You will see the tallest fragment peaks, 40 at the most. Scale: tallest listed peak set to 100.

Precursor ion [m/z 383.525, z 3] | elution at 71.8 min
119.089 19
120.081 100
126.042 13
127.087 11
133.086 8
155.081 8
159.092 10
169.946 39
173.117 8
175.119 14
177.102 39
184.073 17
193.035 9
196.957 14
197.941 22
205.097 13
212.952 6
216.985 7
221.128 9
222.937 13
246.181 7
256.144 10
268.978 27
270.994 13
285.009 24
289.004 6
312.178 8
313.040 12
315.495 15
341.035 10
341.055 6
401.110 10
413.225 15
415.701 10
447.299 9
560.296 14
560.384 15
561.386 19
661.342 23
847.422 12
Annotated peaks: 175.119 y1; 312.178 y2; 413.225 y3; 560.296 y4; 661.342 y5; 847.422 y6; 315.495 y7^3; 205.097 b2; 415.701 y6-NH3^2; 177.102 a2; 127.087 internal GP-CO; 155.081 internal GP; 120.081 immonium F; 159.092 immonium W
Match: FGPWTFTHR 0.99
Mods: none
Calculated mass: 1147.5563 Da
Share of listed intensity explained: 46%
Organism: Phaffia rhodozyma
Measured neutral mass: 1147.553 Da
Order not shown by the fragments: F1-G2

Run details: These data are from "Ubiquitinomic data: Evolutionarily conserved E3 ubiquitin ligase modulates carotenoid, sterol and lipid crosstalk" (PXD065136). Organism(s): Phaffia rhodozyma. Experimental condition: strain: CBS 6938; material: cells; time: 12 h culture; extract: K-ε-GG ubiquitin remnant peptide enrichment. Protease for the digest: trypsin. Instrument = Q Exactive HF-X; fragmentation = HCD.